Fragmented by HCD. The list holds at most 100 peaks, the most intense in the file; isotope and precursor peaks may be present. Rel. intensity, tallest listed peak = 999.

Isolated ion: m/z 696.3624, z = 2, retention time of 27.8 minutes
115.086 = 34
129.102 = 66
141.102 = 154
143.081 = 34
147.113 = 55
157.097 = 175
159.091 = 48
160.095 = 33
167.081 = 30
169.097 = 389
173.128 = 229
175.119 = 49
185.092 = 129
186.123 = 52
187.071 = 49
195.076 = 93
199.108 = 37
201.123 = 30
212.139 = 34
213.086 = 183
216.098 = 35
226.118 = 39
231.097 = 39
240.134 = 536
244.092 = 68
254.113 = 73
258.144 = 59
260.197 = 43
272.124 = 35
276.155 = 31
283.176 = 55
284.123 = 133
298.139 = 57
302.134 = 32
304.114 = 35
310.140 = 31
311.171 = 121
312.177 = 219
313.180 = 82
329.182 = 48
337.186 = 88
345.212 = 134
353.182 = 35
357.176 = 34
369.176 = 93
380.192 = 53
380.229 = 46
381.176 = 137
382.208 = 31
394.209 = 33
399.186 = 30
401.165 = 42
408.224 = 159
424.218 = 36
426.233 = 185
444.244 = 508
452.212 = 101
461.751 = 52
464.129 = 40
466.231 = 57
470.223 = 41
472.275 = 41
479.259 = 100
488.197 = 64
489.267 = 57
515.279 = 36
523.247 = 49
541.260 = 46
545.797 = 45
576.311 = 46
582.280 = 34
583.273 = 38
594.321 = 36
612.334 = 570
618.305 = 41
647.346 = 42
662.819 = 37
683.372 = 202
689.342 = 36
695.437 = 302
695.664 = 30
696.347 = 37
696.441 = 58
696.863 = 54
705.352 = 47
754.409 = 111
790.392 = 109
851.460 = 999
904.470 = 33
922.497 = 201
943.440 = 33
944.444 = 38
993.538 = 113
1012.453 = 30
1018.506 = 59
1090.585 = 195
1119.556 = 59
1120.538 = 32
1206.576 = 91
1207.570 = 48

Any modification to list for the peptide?
No modification to report.

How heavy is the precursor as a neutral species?
Taking the proton mass 1.00728 off the m/z and then multiplying by 2 gives 1390.710 Da.

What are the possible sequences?
1. ETAPAAPAAPAPAEK (99%)

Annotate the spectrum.
147.113 = y1+, 276.155 = y2+, 444.244 = y4+, 515.279 = y5+, 612.334 = y6+, 683.372 = y7+, 754.409 = y8+, 851.460 = y9+, 426.233 = y9++, 922.497 = y10+, 461.751 = y10++, 993.538 = y11+, 1090.585 = y12+, 545.797 = y12++, 231.097 = b2+, 302.134 = b3+, 399.186 = b4+, 470.223 = b5+, 541.260 = b6+, 129.102 = y1-H2O+, 258.144 = y2-H2O+, 329.182 = y3-H2O+, 594.321 = y6-H2O+, 213.086 = b2-H2O+, 284.123 = b3-H2O+, 381.176 = b4-H2O+, 452.212 = b5-H2O+, 523.247 = b6-H2O+, 115.086 = int. AA-CO, 141.102 = int. AP-CO, 143.081 = int. AA, 169.097 = int. AP, 240.134 = int. APA, 298.139 = int. PAE, 311.171 = int. APAA, 337.186 = int. PAAP, 369.176 = int. APAE, 408.224 = int. PAAPA, 466.231 = int. PAPAE, 479.259 = int. PAAPAA

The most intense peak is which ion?
The peak at m/z 851.460 comes from y9+, that is, the last 9 residues (PAAPAPAEK), charge 1+.

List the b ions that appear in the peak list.
b2, b3, b4, b5 and b6.

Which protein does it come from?
Histone H1.4 (H1-4, P10412), residues 3 to 17.